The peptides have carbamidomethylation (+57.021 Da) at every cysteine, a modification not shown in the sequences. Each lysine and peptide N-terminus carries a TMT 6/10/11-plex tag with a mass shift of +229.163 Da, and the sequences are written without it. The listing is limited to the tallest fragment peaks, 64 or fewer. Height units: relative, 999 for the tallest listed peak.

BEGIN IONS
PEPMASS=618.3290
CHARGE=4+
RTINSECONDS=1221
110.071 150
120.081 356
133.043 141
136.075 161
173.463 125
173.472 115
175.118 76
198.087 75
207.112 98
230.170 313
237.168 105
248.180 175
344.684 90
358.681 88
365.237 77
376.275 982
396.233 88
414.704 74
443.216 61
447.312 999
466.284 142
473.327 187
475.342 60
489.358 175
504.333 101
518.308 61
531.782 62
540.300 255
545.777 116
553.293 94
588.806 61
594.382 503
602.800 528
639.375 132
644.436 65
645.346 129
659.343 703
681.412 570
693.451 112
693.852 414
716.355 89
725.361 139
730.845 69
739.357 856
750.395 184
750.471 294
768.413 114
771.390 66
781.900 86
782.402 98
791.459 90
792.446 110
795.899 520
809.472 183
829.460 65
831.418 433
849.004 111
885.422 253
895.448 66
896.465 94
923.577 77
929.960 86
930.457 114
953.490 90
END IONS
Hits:
1. YFVEQGHNICLAQSFAK, probability 0.99
Modifications: only the fixed ones | Error: -0.5 ppm | Matched intensity: 69% | Protein's organism: Chaetomium thermophilum | Order taken from the database: Y1-F2
Peak identities: 110.071 imm. H; 120.081 imm. F; 133.043 imm. C(cam); 136.075 imm. Y; 230.170 whole tag; 365.237 a1; 376.275 y1; 396.233 y5-H2O++; 447.312 y2; 540.300 b2; 545.777 b7++; 594.382 y3; 602.800 b8++; 639.375 b3; 659.343 b9++; 681.412 y4; 730.845 b10-NH3++; 739.357 b10++; 750.395 b4-H2O; 768.413 b4; 791.459 y5-H2O; 792.446 y5-NH3; 795.899 b11++; 809.472 y5; 831.418 b12++; 895.448 b13++; 896.465 b5; 929.960 b14-H2O++; 930.457 b14-NH3++; 953.490 b6

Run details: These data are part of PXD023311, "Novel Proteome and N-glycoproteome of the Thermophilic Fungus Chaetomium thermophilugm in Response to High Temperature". This one is from Thermochaetoides thermophila. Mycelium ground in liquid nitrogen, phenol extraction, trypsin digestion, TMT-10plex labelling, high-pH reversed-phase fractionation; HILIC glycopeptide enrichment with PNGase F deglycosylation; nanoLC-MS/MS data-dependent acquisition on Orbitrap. Sample details: strain: CGMCC 3.17990; material: mycelium; medium: CCM medium; time: 3 days growth; temperature: 30, 50 and 55 °C mixed in one TMT set; fraction: 2. Digest: trypsin. Instrument = Q Exactive Plus; fragmentation = HCD.